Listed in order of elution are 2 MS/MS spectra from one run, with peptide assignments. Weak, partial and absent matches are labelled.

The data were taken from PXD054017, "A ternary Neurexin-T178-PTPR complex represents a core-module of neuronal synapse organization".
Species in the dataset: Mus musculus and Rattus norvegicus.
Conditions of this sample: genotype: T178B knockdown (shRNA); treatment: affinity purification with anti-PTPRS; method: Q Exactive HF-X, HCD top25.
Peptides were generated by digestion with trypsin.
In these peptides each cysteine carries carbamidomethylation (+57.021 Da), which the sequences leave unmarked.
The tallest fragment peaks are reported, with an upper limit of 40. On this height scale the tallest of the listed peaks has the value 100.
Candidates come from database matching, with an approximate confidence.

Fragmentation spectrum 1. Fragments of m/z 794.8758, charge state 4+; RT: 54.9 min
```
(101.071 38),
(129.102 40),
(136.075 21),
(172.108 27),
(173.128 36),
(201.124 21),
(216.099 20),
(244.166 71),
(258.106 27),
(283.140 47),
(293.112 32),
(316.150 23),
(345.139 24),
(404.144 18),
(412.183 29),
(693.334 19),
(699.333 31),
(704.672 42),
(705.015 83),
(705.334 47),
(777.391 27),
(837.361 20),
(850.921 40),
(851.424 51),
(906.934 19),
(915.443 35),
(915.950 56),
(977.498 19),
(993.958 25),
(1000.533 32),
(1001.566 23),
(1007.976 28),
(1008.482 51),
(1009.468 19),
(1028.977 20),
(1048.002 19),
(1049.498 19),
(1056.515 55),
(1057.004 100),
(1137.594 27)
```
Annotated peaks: {"244.166": "y2", "1000.533": "y9", "1137.594": "y10", "777.391": "y13^2", "850.921": "y14^2", "915.443": "y15^2", "1007.976": "y17^2", "1056.515": "y18^2", "704.672": "y18^3", "201.124": "b2", "837.361": "b7", "129.102": "y1-18", "906.934": "y15-17^2", "1048.002": "y18-17^2", "173.128": "a2", "283.140": "int(PGQ)", "316.150": "int(SID)", "345.139": "int(SQE)", "412.183": "int(PGQQ[Deamidated])", "101.071": "imm. Q", "136.075": "imm. Y", "851.424": "y14^2 iso1", "915.950": "y15^2 iso1", "1008.482": "y17^2 iso1"}
Suggested sequence: LSQEYESIDPGQQ[Deamidated]FTWEHSNLEANKPK, probability 0.80 / LSQEYESIDPGQ[Deamidated]QFTWEHSNLEANKPK, probability 0.05
Too few site-determining ions to place the modification firmly.

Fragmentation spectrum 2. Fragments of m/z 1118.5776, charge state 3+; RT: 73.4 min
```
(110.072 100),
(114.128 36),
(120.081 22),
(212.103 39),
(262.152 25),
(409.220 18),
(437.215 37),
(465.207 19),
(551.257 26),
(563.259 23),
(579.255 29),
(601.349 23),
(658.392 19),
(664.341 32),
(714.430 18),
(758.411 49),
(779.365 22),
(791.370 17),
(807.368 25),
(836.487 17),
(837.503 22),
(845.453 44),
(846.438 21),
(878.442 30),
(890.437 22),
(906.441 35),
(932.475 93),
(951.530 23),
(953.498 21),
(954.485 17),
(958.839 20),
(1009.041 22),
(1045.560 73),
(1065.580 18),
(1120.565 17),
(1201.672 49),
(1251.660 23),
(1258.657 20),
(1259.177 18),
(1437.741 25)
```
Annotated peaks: {"262.152": "y2", "758.411": "y7", "845.453": "y8", "932.475": "y9", "1045.560": "y10", "1201.672": "y11", "890.437": "b16^2", "110.072": "imm. H", "120.081": "imm. F"}
Suggested sequence: IITHPNFNGNTLDNDIM[Oxidation]LIK[Formyl]LSSPATLNSR, probability 0.40